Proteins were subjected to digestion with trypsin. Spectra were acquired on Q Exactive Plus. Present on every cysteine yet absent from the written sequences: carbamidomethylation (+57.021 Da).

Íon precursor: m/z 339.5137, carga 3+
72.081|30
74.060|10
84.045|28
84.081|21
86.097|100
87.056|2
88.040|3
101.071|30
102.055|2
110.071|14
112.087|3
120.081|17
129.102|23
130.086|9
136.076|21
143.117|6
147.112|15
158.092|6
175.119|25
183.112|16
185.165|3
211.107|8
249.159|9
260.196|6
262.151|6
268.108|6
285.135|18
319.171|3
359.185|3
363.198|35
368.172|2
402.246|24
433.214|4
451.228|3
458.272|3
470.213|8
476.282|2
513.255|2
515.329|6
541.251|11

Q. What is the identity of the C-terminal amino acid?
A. Arginine (R)

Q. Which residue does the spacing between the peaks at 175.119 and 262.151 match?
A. Taking the difference yields 87.032, in agreement with serine (S), residue mass 87.032.

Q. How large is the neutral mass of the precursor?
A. With 1.00728 as the proton mass, (m/z − 1.00728) × 3 = 1015.519 Da.

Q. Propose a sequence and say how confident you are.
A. FHGQALTSR (99%)

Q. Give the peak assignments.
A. {"immonium T": 74.060, "immonium Q-NH3": 84.045, "immonium L/I": 86.097, "immonium Q": 101.071, "immonium H": 110.071, "immonium R-NH3": 112.087, "immonium F": 120.081, "y1-NH3": 158.092, "y1": 175.119, "y2": 262.151, "b2": 285.135, "y3": 363.198, "y4-H2O": 458.272, "b4": 470.213, "y4": 476.282, "a5": 513.255, "b5": 541.251}

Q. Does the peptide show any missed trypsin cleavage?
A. No site was missed.

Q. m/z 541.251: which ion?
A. Assignment for m/z 541.251: b5, i.e. the first 5 residues (FHGQA), charge 1+.

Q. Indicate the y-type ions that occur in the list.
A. y1, y2, y3 and y4.